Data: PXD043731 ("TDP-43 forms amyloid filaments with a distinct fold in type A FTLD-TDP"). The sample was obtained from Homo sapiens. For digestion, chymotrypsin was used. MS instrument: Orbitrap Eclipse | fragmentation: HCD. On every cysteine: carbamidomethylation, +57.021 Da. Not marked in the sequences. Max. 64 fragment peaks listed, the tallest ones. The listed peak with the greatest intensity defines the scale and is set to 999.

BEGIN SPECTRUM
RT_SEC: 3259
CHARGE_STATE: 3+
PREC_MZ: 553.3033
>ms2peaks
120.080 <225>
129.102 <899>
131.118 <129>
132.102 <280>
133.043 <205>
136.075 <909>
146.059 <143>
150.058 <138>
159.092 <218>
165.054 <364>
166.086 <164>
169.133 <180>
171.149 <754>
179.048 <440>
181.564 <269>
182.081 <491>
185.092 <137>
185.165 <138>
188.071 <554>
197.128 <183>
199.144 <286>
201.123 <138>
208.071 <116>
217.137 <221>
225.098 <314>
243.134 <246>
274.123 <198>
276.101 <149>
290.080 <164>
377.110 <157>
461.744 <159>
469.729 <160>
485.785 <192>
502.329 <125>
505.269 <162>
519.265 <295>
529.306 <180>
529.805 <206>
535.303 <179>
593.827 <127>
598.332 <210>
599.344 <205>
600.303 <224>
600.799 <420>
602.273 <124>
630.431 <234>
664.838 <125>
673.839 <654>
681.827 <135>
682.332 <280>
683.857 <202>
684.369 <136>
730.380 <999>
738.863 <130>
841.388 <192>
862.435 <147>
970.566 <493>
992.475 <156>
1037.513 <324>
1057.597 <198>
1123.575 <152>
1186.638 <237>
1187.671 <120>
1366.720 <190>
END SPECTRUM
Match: VVLCESPQDKRTLL (0.99)
Mods: only the fixed ones | Formula: C71H124N20O23S | Theoretical neutral mass: 1656.8869 Da | Share of listed intensity explained: 32% | Backbone bonds with an ion: 8 of 13 | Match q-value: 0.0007 | Source protein: TBC1 domain family member 15 (TBC1D15, Q8TC07) | Protein positions: 181-194 | Observed mass: 1656.888 Da
Peak labels: y12++ 730.380 | a2 171.149 | y11++ 673.839 | y8 970.566 | b2 199.144 | y1 132.102 | y10 1186.638 | y5 630.431 | y9++ isotope 529.805 | imm(C(cam)) 133.043 | y9 1057.597 | y8++ 485.785 | y9++ 529.306 | internal CES 377.110 | y10++ 593.827 | y11-H2O++ 664.838 | y4 502.329